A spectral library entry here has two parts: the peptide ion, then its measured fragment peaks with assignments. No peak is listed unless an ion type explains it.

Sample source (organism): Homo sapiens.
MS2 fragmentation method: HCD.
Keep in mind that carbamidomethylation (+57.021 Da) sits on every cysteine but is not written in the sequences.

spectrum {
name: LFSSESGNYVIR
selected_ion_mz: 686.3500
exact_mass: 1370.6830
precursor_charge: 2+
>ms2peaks
120.081 <48> = imm. F
136.075 <11> = imm. Y
175.119 <19> = y(1)
233.164 <75> = a(2)
261.159 <30> = b(2)
288.202 <9> = y(2)
348.191 <6> = b(3)
387.270 <6> = y(3)
504.247 <3> = y(9)-NH3^2+
550.336 <4> = y(4)
664.371 <4> = y(5)
677.337 <3> = prec-H2O^2+
721.396 <20> = y(6)
808.429 <59> = y(7)
937.469 <23> = y(8)
1024.501 <35> = y(9)
1093.529 <9> = y(10)-H2O
1111.534 <100> = y(10)
1240.583 <3> = y(11)-H2O
1258.600 <4> = y(11)
}
Probability correct: 99%